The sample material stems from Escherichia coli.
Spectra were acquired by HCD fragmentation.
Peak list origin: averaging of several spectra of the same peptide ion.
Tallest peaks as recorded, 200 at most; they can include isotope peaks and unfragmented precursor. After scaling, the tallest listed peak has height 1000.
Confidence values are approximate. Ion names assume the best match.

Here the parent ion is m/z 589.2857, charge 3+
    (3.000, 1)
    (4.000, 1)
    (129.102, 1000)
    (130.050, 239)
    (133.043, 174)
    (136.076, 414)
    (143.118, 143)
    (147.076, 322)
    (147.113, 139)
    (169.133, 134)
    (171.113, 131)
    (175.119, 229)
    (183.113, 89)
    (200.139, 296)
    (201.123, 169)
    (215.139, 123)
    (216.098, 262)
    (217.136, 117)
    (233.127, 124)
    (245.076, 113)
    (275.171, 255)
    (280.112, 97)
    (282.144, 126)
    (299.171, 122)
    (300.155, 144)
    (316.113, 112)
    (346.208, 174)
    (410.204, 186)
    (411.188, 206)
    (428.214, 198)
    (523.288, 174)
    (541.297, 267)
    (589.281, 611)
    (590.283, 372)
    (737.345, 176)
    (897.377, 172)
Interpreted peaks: 147.08 = y1; 275.17 = y2; 346.21 = y3; 737.35 = y6; 897.38 = y7; 299.17 = b3; 428.21 = b4; 541.30 = b5; 130.05 = y1-17; 282.14 = b3-17; 410.20 = b4-18; 411.19 = b4-17; 523.29 = b5-18; 589.28 = precursor^3+; 300.16 = int. GLE; 316.11 = int. DEA; 133.04 = imm C(cam)
Suggested sequence: QGLEIISQC(cam)FDEAKQ
Est. probability: 99%
Formula: C75H120N20O27S; Monoisotopic mass: 1764.8352 Da; Matched intensity: 48%; Protein: 4-aminobutyrate aminotransferase GabT (gabT, P22256); Organism: Escherichia coli